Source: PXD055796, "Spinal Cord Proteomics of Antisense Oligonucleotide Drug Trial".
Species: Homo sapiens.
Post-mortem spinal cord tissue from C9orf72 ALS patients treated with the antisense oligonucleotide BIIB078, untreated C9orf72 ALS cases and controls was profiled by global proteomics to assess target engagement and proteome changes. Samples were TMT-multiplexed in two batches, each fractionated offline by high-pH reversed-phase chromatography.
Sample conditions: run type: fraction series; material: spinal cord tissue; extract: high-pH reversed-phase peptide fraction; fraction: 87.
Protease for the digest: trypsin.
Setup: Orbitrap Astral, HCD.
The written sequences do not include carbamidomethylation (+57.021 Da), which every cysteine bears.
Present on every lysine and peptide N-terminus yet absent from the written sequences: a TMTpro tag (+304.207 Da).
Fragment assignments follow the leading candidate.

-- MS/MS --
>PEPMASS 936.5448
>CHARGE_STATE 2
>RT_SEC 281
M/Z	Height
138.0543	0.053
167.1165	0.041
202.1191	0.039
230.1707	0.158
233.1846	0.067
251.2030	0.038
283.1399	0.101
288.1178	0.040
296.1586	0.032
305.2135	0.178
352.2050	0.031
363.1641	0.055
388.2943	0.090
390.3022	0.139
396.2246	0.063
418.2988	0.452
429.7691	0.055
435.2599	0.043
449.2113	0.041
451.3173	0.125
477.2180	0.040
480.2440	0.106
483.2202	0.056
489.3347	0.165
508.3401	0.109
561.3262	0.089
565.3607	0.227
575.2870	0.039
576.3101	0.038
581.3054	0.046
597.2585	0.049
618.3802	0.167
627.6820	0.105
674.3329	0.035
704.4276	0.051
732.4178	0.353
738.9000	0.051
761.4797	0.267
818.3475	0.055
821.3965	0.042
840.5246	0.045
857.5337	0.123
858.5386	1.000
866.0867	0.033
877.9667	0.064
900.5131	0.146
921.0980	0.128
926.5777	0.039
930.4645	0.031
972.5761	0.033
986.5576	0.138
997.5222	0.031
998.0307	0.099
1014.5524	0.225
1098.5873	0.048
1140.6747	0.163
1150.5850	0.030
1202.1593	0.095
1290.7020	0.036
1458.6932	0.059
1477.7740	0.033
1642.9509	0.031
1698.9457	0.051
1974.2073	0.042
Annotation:
y1 +K 451.3173
y2 +G 508.3401
y3 +G 565.3607
y5 +PV 761.4797
y6 +P 858.5386
y6^2 429.7691
y7 +N 972.5761
y9 +PA 1140.6747
b1 +I 418.2988
b2 +A 489.3347
b3 +E 618.3802
b4 +N 732.4178
b6 +PA 900.5131
b7 +N 1014.5524
b7-NH3 997.5222
b10-NH3 1290.7020
a1 390.3022
a4 704.4276
a7 986.5576
NPA internal 283.1399
PANPPV internal 576.3101
tag ion 305.2135
Best candidate: IAENPANPPVGGK (prob. 0.99)
Modifications: only the fixed ones
Formula: C71[13C]14H140N18[15N]4O24
Calculated monoisotopic mass: 1871.0762 Da
Precursor mass error: -0.6 ppm
Explained intensity: 63%
Cleavages seen: 10 of 12
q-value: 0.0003
Measured neutral mass: 1871.075 Da